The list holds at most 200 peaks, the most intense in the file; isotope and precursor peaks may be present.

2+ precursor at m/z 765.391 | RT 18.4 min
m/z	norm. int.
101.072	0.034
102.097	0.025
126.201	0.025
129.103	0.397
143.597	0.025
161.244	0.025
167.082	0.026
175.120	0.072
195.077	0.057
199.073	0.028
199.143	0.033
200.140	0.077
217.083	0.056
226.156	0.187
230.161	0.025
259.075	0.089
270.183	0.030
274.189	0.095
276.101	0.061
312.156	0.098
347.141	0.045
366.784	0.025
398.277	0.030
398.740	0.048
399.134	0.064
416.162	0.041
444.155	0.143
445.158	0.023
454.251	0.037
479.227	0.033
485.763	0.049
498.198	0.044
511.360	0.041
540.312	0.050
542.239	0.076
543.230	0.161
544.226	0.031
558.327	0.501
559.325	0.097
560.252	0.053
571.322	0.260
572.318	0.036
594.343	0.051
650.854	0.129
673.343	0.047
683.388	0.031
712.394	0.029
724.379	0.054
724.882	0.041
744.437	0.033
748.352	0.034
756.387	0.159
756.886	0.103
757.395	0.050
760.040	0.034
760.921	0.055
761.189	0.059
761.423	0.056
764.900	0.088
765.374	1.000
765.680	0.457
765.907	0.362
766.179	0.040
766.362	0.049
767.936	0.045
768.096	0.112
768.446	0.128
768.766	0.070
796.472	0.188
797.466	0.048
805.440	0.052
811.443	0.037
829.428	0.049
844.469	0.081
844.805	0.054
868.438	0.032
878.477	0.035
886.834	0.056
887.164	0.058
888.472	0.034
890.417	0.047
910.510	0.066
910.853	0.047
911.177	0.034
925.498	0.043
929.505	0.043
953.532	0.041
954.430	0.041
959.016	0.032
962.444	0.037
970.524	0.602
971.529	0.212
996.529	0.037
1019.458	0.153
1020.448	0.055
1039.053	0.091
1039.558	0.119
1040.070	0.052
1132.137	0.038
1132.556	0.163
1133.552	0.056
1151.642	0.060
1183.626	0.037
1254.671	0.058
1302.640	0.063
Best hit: QM(ox)ANVPSLDPGGTVK
Assignment confidence: highly likely
Mods: oxidation on M2
Chemical formula: C64H108N18O23S
Calculated monoisotopic mass: 1528.7555 Da
Intensity explained: 31%
Bonds covered: 5 of 14
Source protein: Uncharacterized protein (DEACI_2526, A0A8S0XC10)
Precursor neutral mass: 1528.767 Da
Order taken from the database: Q1-M2, N4-V5, P6-L8, P10-K15
Matched peaks: a1 (101.07), y1-H2O (129.10), b2-NH3 (259.08), b2 (276.10), b3 (347.14), b4-NH3 (444.16), b4-NH3 iso1 (445.16), y10++ (485.76), y6-H2O (540.31), b5-H2O (542.24), b5-NH3 (543.23), y6 (558.33), b5 (560.25), y7 (673.34), p-H2O++ (756.39), p-H2O++ iso1 (756.89), b9-H2O (954.43), y10 (970.52), y10 iso1 (971.53), y12 (1183.63), y13 (1254.67)

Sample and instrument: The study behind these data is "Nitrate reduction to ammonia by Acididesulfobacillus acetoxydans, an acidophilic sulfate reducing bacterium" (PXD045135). The analysed material came from Acididesulfobacillus acetoxydans. Sample details: strain: DSM 29876; material: cells; medium: anoxic basal medium with glycerol and yeast extract; time: mid-exponential phase; treatment: sulfate as electron acceptor (20 mM sulfate). Digestion: trypsin. The instrument in this experiment was Orbitrap Exploris 480; ions were fragmented by HCD.